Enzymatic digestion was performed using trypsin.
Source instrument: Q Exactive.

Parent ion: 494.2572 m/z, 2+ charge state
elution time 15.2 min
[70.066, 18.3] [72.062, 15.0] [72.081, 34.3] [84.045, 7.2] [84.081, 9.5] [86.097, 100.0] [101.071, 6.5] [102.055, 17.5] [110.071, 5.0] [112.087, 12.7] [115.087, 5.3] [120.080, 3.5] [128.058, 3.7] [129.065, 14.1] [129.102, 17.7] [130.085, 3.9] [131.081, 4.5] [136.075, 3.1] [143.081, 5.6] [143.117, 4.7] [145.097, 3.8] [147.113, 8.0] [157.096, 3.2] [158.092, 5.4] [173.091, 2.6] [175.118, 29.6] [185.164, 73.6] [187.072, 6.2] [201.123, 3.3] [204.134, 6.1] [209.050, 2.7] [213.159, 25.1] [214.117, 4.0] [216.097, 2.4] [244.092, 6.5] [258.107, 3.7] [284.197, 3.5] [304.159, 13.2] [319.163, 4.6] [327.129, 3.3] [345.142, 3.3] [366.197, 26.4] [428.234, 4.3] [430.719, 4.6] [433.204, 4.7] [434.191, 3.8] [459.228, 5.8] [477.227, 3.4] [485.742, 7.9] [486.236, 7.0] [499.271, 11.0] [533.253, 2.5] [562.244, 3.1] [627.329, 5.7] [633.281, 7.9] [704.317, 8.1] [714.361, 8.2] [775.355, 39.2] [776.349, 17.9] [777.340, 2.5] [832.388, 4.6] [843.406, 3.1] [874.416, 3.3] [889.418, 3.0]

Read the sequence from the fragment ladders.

For the precursor at m/z 494.2572 in charge state 2+, the neutral mass is 986.500 Da.

Beginning at water plus a proton (19.018), read the y ions from the C-terminus:
y1 175.118: +156.100 = R
y2 304.159: +129.041 = E
y3 433.204: +129.045 = E
y4 562.244: +129.040 = E
y5 633.281: +71.037 = A
y6 704.317: +71.036 = A
y7 775.355: +71.038 = A
y8 874.416: +99.061 = V
Remaining mass between the last y ion and MH+: 113.09 = L/I

b series, N-terminal residue first, counted from a proton (1.007):
b2 213.159: +212.152 = a gap that could be L/I + V
b3 284.197: +71.038 = A

The matching sequence is IVAAAEEER, which has a calculated mass of 986.503 Da. Caveat: nothing in these steps tells L from I.

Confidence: 99%
Annotated peaks: y1 = 175.118; y2 = 304.159; y3 = 433.204; y4 = 562.244; y5 = 633.281; y6 = 704.317; y7 = 775.355; y8 = 874.416; b2 = 213.159; b3 = 284.197; y1-NH3 = 158.092; a2 = 185.164; precursor-NH3 2+ = 485.742; AA-CO internal = 115.087; AA internal = 143.081; AAA internal = 214.117; Imm-V = 72.081; Imm-E-H2O = 84.045; Imm-L/I = 86.097; Imm-E = 102.055; Imm-R-NH3 = 112.087